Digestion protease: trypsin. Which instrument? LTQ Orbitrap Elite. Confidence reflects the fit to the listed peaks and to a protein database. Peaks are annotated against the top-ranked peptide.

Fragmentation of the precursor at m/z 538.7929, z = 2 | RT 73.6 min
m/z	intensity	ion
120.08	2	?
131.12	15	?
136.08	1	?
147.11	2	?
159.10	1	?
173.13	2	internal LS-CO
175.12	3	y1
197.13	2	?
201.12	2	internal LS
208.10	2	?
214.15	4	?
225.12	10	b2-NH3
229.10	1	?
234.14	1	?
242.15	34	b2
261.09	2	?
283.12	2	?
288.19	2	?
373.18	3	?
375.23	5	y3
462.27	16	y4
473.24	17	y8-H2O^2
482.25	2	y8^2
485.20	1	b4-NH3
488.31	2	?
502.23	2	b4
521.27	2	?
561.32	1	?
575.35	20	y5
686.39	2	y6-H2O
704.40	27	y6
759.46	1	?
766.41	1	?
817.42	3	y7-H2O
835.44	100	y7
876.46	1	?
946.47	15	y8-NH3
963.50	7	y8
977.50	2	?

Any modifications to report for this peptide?
No modifications to list.

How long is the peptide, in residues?
9 residues.

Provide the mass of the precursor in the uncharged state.
By the relation M = (m/z − 1.00728) × 2, M is 1075.571 Da.

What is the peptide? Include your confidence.
LQMELSSLR
How sure: 0.99
Other candidates: none in contention

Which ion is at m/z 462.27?
That peak, m/z 462.27, is y4: the last 4 residues (SSLR), charge 1+.

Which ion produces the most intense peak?
m/z 835.44 = y7; the last 7 residues (MELSSLR), charge 1+.

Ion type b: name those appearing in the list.
b2 and b4.

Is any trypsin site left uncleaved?
It has none.